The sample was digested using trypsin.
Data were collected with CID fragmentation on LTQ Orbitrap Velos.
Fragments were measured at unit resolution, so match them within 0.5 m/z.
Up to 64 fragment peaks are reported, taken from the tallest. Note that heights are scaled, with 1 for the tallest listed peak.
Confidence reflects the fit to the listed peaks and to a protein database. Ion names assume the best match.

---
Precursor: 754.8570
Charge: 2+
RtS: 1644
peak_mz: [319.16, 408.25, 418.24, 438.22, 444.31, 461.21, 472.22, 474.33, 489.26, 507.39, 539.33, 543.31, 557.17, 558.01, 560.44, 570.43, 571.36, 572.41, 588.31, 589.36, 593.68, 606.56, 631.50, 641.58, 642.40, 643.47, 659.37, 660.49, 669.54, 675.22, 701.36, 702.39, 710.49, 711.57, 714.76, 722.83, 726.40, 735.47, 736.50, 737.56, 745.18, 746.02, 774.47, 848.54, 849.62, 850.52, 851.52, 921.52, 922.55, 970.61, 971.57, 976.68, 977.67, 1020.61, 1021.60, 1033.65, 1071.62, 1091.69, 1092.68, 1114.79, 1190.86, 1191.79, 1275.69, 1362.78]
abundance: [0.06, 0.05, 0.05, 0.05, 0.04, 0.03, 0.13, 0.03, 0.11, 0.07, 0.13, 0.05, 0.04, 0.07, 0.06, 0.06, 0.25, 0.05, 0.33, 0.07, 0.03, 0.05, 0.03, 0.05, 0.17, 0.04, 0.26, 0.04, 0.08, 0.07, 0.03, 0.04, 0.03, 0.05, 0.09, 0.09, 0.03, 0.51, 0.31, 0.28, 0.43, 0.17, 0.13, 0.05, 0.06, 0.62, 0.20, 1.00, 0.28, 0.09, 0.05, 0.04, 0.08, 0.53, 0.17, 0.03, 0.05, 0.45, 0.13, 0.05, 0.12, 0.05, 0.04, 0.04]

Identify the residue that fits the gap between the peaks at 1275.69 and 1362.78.
The step is 87.09; serine (S) has residue mass 87.03 and matches it.

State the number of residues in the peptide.
Residue count: 15.

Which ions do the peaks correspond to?
m/z 319.16: b3
m/z 418.24: b4
m/z 438.22: y4
m/z 472.22: b5-NH3
m/z 489.26: b5
m/z 539.33: y5
m/z 560.44: a6
m/z 570.43: b6-H2O
m/z 571.36: b6-NH3
m/z 572.41: b6-NH3 M+1
m/z 588.31: b6
m/z 589.36: b6 M+1
m/z 631.50: a7
m/z 642.40: b7-NH3
m/z 643.47: b7-NH3 M+1
m/z 659.37: b7
m/z 660.49: b7 M+1
m/z 669.54: y13 2+
m/z 726.40: y14 2+
m/z 735.47: y7
m/z 736.50: y7 M+1
m/z 774.47: b8
m/z 850.52: y8
m/z 851.52: y8 M+1
m/z 921.52: y9
m/z 922.55: y9 M+1
m/z 970.61: b10
m/z 971.57: b10 M+1
m/z 1020.61: y10
m/z 1021.60: y10 M+1
m/z 1071.62: b11
m/z 1091.69: y11
m/z 1092.68: y11 M+1
m/z 1190.86: y12
m/z 1191.79: y12 M+1
m/z 1275.69: b13
m/z 1362.78: b14

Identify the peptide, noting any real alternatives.
1. GNM[Oxidation]VAVADPVTGM[Oxidation]SK, near certain, 99%

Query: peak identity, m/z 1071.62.
m/z 1071.62 = b11; the first 11 residues (GNMVAVADPVT), charge 1+.

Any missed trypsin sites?
Missed sites: 0.